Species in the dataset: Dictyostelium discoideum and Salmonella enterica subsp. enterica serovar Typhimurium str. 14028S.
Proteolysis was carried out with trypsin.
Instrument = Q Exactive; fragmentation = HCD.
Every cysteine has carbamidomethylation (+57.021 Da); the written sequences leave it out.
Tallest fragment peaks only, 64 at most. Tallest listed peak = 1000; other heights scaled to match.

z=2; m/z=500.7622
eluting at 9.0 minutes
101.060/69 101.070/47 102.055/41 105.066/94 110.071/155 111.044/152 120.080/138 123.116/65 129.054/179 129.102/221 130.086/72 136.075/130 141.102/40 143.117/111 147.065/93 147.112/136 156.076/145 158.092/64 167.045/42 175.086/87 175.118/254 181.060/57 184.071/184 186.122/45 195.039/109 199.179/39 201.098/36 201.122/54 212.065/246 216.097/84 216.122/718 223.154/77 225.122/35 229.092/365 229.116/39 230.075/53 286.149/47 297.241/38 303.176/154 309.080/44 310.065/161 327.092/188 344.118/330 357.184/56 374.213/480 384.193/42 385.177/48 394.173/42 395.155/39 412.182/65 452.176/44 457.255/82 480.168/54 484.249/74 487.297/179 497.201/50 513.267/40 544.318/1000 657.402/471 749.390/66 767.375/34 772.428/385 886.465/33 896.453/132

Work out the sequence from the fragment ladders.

Precursor record: m/z 500.7622 | charge 2+ | neutral mass 999.510 Da.

y ions, from the C-terminus, starting at water plus a proton (19.018):
y1 175.118: +156.100 = R
y ion 303.176: +128.058 = tentatively Q, or A + G, order unknown
y ion 374.213: +71.037 = A
y ion 487.297: +113.084 = L/I
y ion 544.318: +57.021 = G
y ion 657.402: +113.084 = L/I
y ion 772.428: +115.026 = D
y ion 886.465: +114.037 = N
From the final y ion to the whole peptide (MH+): 114.05 = N

b ladder, starting at 1.007 for a proton, read from the N-terminus:
b2 229.092: +228.085 = tentatively M + P, or N + N, order unknown
b3 344.118: +115.026 = D

From these steps alone: NNDLGLA{128.058}R. Mass does not tell L from I, so L stands for either.

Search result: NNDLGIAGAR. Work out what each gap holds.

GA weighs 128.059, for the gap of 128.058.
The peptide's calculated mass is 999.510 Da.

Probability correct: 99%
Peaks accounted for: 175.118 is y1 +R, 303.176 is y3 +GA, 374.213 is y4 +A, 487.297 is y5 +I, 544.318 is y6 +G, 657.402 is y7 +L, 772.428 is y8 +D, 886.465 is y9 +N, 229.092 is b2 +NN, 344.118 is b3 +D, 158.092 is y1-NH3, 286.149 is y3-NH3, 357.184 is y4-NH3, 212.065 is b2-NH3, 327.092 is b3-NH3, 497.201 is b5-NH3, 201.098 is a2, 201.122 is int DL-CO, 229.116 is int DL, 230.075 is int ND